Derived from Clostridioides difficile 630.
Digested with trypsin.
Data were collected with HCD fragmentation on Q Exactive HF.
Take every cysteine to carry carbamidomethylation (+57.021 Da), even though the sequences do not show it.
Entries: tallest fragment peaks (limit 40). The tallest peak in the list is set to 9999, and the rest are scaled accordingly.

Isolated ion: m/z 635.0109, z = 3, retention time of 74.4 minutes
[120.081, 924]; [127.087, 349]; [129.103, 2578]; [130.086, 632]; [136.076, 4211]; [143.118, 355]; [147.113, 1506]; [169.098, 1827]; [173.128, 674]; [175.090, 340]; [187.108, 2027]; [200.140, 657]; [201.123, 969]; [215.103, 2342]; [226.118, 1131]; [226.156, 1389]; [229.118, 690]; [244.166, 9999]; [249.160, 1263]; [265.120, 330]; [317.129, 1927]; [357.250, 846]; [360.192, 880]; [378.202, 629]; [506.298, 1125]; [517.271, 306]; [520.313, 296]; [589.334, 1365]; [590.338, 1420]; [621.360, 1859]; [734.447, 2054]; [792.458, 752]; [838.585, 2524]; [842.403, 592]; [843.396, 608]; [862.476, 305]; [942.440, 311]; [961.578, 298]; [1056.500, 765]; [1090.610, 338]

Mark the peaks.
129.103 (y1-H2O), 130.086 (y1-NH3), 136.076 (Imm-Y), 147.113 (y1), 187.108 (a2), 201.123 (internal DL-CO), 215.103 (b2), 226.156 (y2-H2O), 229.118 (internal DL), 244.166 (y2), 265.120 (internal TY), 357.250 (y3), 360.192 (internal LTY-H2O), 378.202 (internal LTY), 520.313 (y4), 621.360 (y5), 734.447 (y6), 961.578 (y8), 1056.500 (b9), 1090.610 (y9)

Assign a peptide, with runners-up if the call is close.
VDLDNKQENILTYIPK
Confidence: 99%

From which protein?
Thiazole synthase (thiG, Q186R1), residues 47 to 62.

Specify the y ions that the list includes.
y1, y2, y3, y4, y5, y6, y8 and y9.